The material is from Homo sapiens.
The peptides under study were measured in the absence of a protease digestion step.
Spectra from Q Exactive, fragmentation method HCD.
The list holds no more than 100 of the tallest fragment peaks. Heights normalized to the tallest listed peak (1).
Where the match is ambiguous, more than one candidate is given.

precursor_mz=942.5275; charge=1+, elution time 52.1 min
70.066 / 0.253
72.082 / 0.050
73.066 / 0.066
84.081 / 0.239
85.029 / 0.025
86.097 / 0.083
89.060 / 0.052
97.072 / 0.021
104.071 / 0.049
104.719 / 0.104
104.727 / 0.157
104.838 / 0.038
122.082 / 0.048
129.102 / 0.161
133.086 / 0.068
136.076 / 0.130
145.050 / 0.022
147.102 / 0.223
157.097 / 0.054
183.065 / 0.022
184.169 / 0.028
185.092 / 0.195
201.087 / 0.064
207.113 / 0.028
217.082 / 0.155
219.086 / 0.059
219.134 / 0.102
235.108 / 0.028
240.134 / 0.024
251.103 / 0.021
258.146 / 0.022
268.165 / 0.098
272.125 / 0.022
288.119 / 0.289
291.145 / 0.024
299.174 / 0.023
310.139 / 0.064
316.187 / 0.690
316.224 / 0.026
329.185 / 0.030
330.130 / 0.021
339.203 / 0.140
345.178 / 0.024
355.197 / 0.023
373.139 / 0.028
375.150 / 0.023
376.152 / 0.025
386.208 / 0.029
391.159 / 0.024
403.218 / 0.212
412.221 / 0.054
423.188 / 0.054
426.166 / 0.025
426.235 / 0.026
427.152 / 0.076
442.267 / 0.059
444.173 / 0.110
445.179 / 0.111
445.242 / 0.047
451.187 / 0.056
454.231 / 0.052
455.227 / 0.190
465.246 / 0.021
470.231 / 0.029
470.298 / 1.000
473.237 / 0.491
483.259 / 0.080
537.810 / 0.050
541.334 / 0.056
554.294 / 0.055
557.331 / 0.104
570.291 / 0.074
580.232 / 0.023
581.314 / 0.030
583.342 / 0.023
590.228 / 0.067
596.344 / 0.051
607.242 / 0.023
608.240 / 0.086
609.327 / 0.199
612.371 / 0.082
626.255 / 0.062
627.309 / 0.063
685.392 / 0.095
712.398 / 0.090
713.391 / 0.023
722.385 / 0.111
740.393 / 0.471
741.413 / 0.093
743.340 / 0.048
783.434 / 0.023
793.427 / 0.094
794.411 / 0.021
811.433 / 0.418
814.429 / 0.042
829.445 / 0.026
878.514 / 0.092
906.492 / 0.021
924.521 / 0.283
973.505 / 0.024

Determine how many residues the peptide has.
10 residues in total.

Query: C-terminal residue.
That is leucine or isoleucine (L/I).

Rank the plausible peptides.
1. KEAGSPGLAL, 99%

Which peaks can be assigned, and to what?
y5 470.298; b5 473.237; b8 740.393; b9 811.433; parent-H2O 924.521; imm P 70.066; imm K-NH3 84.081; b5-H2O 455.227; int(PGLA) 339.203; b8-H2O 722.385; y6 557.331; int(PGL) 268.165; y8 685.392; b9-H2O 793.427; a8 712.398; imm L/I 86.097; b6 570.291; b7 627.309; y7-H2O 596.344; a5 445.242; y9 814.429; b3 329.185; b4 386.208; y3 316.224; int(SPGL) 355.197; a9 783.434; b2 258.146; b9-NH3 794.411

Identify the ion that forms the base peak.
m/z 470.298 is y5: the last 5 residues (PGLAL), charge 1+.

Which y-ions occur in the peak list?
y3, y5, y6, y8 and y9.